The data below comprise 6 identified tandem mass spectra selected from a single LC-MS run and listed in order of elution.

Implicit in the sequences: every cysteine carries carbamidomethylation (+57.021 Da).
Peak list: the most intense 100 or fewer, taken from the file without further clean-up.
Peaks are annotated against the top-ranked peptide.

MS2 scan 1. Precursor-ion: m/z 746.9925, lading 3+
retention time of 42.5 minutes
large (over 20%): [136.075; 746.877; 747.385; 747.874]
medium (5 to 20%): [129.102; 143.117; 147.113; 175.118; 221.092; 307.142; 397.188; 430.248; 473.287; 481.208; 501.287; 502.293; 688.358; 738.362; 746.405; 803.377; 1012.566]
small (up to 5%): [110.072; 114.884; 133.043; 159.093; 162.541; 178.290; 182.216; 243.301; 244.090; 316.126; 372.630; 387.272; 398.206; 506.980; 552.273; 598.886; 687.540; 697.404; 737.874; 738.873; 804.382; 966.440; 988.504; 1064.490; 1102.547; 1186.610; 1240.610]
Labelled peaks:
175.118 → y1 +R
387.272 → y3 +VL
688.358 → y6 +ADD
803.377 → y7 +D
988.504 → y9 +GK
1102.547 → y10 +N
966.440 → y17²⁺
221.092 → b2 +YG
316.126 → internal NNS
110.072 → H immonium
136.075 → Y immonium
804.382 → y7 iso1
Candidate sequences:
  YGSDDNNSFHNGKDADDVLR (fairly confident)
PTMs: none

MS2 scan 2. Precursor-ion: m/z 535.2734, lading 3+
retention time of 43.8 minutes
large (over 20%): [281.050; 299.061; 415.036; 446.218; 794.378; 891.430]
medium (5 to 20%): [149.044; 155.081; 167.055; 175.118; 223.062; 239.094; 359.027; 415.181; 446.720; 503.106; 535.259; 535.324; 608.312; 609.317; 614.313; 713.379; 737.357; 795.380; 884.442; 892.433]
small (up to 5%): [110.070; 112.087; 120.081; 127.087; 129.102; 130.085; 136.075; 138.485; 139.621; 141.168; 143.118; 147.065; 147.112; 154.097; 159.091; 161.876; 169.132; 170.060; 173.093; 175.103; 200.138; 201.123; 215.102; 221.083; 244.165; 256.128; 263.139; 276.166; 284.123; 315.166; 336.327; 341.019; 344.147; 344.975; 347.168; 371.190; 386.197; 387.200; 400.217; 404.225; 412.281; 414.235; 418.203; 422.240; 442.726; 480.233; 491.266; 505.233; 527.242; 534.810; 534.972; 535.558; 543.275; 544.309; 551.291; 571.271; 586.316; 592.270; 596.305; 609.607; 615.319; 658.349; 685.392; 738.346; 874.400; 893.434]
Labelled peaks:
175.118 → y1 +R
276.166 → y2 +T
404.225 → y3 +Q
551.291 → y4 +F
608.312 → y5 +G
737.357 → y6 +E
794.378 → y7 +G
891.430 → y8 +P
446.218 → y8²⁺
200.138 → b2 +AK
315.166 → b3 +D
414.235 → b4 +V
543.275 → b5 +E
614.313 → b6 +A
713.379 → b7 +V
387.200 → y3-NH3
874.400 → y8-NH3
263.139 → b5-H2O²⁺
596.305 → b6-H2O
586.316 → a6
284.123 → internal PGE
344.147 → internal DVE
415.181 → internal DVEA
112.087 → R-NH3 immonium
120.081 → F immonium
446.720 → y8²⁺ iso1
609.317 → y5 iso1
615.319 → b6 iso1
795.380 → y7 iso1
892.433 → y8 iso1
893.434 → y8 iso2
Candidate sequences:
  AKDVEAVPGEGFQTR (confident)
PTMs: none

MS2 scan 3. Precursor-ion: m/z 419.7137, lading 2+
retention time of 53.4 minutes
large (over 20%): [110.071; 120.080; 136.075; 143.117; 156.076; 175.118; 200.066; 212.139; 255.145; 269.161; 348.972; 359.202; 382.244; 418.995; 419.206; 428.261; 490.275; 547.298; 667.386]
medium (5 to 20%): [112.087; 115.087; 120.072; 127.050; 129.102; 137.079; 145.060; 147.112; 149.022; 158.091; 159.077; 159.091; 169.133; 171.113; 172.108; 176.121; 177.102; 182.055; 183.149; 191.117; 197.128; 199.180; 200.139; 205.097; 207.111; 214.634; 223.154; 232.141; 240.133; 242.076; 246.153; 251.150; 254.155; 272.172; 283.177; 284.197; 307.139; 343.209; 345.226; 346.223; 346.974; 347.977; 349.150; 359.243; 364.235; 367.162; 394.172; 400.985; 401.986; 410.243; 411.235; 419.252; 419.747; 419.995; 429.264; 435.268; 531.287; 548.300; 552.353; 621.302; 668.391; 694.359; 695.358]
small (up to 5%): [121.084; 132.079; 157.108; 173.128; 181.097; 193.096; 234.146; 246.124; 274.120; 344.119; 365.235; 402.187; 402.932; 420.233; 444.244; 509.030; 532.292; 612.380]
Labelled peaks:
175.118 → y1 +R
272.172 → y2 +P
343.209 → y3 +A
490.275 → y4 +F
547.298 → y5 +G
694.359 → y6 +F
145.060 → b2 +GS
349.150 → b4 +FG
157.108 → y1-H2O
158.091 → y1-NH3
255.145 → y2-NH3
127.050 → b2-H2O
274.120 → b3-H2O
112.087 → R-NH3 immonium
120.080 → F immonium
121.084 → F immonium iso1
176.121 → y1 iso1
548.300 → y5 iso1
695.358 → y6 iso1
Candidate sequences:
  GSFGFAPR (confident)
PTMs: none

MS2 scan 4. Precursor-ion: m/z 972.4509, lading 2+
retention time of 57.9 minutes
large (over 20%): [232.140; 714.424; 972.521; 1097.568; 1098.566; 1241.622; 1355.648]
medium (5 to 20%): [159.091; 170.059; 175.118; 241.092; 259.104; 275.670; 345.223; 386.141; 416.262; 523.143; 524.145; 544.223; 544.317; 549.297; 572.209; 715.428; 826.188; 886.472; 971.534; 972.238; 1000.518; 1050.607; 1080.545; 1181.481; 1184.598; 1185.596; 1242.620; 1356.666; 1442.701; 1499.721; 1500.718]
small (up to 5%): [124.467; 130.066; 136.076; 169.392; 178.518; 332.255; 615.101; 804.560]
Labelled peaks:
175.118 → y1 +R
232.140 → y2 +G
345.223 → y3 +I
416.262 → y4 +A
544.317 → y5 +Q
714.424 → y7 +GI
886.472 → y9 +GD
1000.518 → y10 +N
1097.568 → y11 +P
549.297 → y11²⁺
1184.598 → y12 +S
1241.622 → y13 +G
1355.648 → y14 +N
1442.701 → y15 +S
1499.721 → y16 +G
1080.545 → y11-NH3
572.209 → b6-NH3
241.092 → internal GSN-H2O
259.104 → internal GSN
159.091 → W immonium
715.428 → y7 iso1
1098.566 → y11 iso1
1185.596 → y12 iso1
1242.620 → y13 iso1
1500.718 → y16 iso1
Candidate sequences:
  WGSNGSNGSPNGDGIQAIGR (confident)
PTMs: none

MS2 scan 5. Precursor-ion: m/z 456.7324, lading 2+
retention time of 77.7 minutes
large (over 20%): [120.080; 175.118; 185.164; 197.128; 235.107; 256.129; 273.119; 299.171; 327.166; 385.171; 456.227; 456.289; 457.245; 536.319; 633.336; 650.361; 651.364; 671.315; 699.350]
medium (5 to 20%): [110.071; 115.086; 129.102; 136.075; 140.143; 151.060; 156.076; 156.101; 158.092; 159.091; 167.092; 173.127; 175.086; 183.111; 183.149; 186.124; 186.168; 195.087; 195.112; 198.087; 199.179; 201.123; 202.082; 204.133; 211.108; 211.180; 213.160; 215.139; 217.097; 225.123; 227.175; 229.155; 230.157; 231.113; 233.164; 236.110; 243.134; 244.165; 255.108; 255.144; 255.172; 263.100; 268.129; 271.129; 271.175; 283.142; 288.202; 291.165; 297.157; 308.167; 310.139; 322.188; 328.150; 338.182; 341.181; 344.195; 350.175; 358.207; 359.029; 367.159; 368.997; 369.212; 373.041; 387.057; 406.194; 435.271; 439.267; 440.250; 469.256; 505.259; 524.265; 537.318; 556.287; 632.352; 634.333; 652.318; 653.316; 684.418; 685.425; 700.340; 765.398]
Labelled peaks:
175.118 → y1 +R
288.202 → y2 +L
435.271 → y3 +F
536.319 → y4 +T
650.361 → y5 +N
263.100 → b2 +DF
158.092 → y1-NH3
271.175 → y2-NH3
632.352 → y5-H2O
633.336 → y5-NH3
235.107 → a2
120.080 → F immonium
236.110 → a2 iso1
537.318 → y4 iso1
651.364 → y5 iso1
Candidate sequences:
  DFNTFLR (fairly confident)
PTMs: none

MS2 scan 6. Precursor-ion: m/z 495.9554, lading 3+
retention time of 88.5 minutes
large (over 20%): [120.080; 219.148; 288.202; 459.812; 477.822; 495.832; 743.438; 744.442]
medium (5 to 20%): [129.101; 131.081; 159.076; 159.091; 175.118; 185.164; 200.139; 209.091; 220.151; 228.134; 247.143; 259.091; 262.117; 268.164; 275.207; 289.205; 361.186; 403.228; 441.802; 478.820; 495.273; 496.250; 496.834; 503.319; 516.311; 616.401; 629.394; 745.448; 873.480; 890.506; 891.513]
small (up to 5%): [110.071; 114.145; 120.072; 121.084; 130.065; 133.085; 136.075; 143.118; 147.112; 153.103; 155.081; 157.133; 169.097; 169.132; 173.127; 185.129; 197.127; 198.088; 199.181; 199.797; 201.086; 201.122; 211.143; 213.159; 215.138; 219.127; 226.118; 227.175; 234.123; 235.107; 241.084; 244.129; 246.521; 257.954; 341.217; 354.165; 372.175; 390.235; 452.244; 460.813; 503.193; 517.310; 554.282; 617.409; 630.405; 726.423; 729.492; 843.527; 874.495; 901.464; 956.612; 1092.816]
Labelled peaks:
147.112 → y1 +K
275.207 → y2 +K
390.235 → y3 +D
503.319 → y4 +I
616.401 → y5 +I
729.492 → y6 +I
843.527 → y7 +N
956.612 → y8 +L
159.076 → b2 +SA
129.101 → y1-H2O
131.081 → a2
617.409 → y5 iso1
Candidate sequences:
  SAEELLNIIIDKK (fairly confident)
PTMs: none
Probable co-eluting peptide: VFNLLDIR, charge 2, m/z 495.29; its peaks: y1 175.118, b2 247.143, y2 288.202, b3 361.186, y3 403.228, y4 516.311, y5 629.394, y6 743.438, y7 890.506

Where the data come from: Taxon: Arabidopsis thaliana. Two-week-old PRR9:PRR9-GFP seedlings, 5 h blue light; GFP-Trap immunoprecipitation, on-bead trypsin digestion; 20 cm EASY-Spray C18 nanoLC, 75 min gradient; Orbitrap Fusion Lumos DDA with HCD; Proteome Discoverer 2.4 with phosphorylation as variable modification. Experimental condition: genotype: PRR9:PRR9-GFP transgenic; material: seedlings; treatment: blue light 40 µmol m-2 s-1; time: 5 h blue light from ZT0 (ZT5); medium: MS medium with 3% sucrose; extract: GFP-Trap immunoprecipitation of PRR9-GFP, on-bead trypsin digest. The digestion used trypsin. Acquisition details: instrument Orbitrap Fusion Lumos, fragmentation HCD.